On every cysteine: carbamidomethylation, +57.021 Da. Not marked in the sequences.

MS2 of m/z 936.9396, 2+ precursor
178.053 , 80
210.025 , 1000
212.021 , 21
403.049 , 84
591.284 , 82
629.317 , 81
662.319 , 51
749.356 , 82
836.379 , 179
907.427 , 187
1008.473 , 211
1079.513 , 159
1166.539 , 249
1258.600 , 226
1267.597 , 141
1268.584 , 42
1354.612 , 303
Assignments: 591.28 y(7); 662.32 y(8); 749.36 y(9); 836.38 y(10); 907.43 y(11); 1008.47 y(12); 1079.51 y(13); 1166.54 y(14); 1267.60 y(15); 1354.61 y(16)
Peptide call: FGVSQSTSATASSAGGASSGR (0.99)
Formula: C74H121N25O32 | Precursor error: +2.0 ppm | Cleavages seen: 10 of 20 | From protein: Fimbrial protein (PP_5238, Q88CE3) | Residues: 32-52 | Order not fixed by the main ion series: F1-Q5, G15-R21

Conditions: Biological source: Pseudomonas putida KT2440. Sample details: strain: PaW85 (KT2440 isogenic); material: whole cells; genotype: truA deletion; medium: M9 glucose + casamino acids; time: mid-log phase. The proteins underwent trypsin digestion. For these measurements the instrument was LTQ Orbitrap XL.